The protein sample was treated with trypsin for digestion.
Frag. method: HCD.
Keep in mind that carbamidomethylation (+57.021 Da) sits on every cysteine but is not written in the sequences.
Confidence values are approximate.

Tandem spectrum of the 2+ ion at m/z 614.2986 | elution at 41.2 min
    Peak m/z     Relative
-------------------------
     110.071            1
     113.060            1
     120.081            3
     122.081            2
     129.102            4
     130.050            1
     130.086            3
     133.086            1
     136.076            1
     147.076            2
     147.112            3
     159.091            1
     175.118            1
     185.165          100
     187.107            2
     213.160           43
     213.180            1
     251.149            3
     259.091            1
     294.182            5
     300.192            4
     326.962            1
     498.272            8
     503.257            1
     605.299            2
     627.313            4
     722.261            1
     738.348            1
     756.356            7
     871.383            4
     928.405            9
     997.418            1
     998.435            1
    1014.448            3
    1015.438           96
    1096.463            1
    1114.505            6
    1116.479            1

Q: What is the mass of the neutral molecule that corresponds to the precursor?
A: 1226.583 Da, which is the difference m/z − 1.00728 multiplied by 2.

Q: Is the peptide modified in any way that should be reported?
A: The answer is no.

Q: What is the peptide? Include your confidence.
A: IVSGDEEGFFK
Match confidence: near certain
Not ruled out: none

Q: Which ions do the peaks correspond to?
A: 147.112 y1, 294.182 y2, 498.272 y4, 627.313 y5, 756.356 y6, 871.383 y7, 928.405 y8, 1015.438 y9, 1114.505 y10, 213.160 b2, 300.192 b3, 129.102 y1-H2O, 130.086 y1-NH3, 738.348 y6-H2O, 997.418 y9-H2O, 185.165 a2, 605.299 prec-H2O(2+), 187.107 int VS, 259.091 int EE, 120.081 imm. F

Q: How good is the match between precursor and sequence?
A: Since the calculated m/z is 614.2982, the error works out to +0.6 ppm.

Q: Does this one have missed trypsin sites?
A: None present.

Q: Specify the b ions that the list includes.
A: b2 and b3.